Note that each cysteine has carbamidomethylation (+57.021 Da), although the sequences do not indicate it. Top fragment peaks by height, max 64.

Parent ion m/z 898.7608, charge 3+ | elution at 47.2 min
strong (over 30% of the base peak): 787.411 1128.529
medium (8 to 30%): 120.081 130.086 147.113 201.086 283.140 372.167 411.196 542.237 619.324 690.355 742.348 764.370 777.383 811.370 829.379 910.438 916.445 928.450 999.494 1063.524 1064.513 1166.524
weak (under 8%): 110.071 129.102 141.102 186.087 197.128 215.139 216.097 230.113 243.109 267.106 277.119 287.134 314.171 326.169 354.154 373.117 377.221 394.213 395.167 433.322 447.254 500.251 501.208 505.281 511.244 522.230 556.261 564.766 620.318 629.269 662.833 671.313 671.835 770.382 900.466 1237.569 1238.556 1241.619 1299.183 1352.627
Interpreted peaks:
mz,ion
147.11,y1
377.22,y3
505.28,y4
619.32,y5
690.36,y6
787.41,y7
394.21,y7++
916.45,y8
1063.52,y9
671.31,b5
129.10,y1-H2O
130.09,y1-NH3
770.38,y7-NH3
283.14,internal PAN
287.13,internal TNA
314.17,internal AEI
395.17,internal HEQ
411.20,internal PANQ
542.24,internal PANQM
110.07,imm(H)
120.08,imm(F)
Shortlist:
  YHEQLTVAEITNACFEPANQMVK isolated at M+1, probability 90%
Intensity explained: 44%; Protein: Tubulin alpha-1C chain (TUBA1C, Q9BQE3); Species: Homo sapiens; Residues whose order the peaks leave open: Y1-L5, T6-C14, M21-V22

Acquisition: Sampled organism(s): Homo sapiens. Fragmentation used: HCD.